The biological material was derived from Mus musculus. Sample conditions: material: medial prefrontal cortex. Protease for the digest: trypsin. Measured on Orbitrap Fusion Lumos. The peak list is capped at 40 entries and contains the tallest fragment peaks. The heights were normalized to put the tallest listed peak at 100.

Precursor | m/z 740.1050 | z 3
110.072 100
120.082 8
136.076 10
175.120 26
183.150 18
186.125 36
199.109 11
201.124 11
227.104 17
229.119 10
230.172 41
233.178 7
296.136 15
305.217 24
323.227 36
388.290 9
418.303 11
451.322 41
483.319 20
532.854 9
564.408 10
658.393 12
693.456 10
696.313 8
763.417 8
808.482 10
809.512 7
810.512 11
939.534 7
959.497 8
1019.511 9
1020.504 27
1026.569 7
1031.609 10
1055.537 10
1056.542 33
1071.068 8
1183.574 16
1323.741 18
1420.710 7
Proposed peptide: (tmtpro)-LK(tmtpro)DVQSMDELK(tmtpro) (99%)
Modifications: a TMTpro tag on the N-terminus, a TMTpro tag on K2 and a TMTpro tag on K11
Elemental formula: C79[13C]21H171N17[15N]6O29S
Calculated monoisotopic mass: 2217.2860 Da
Mass error: +3.2 ppm
Bonds covered: 9 of 10
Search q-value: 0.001
Annotation: 305.22 = intact tag, 418.30 = b1, 451.32 = y1, 483.32 = b3++, 532.85 = b4++, 564.41 = y2, 693.46 = y3, 808.48 = y4, 939.53 = y5, 1026.57 = y6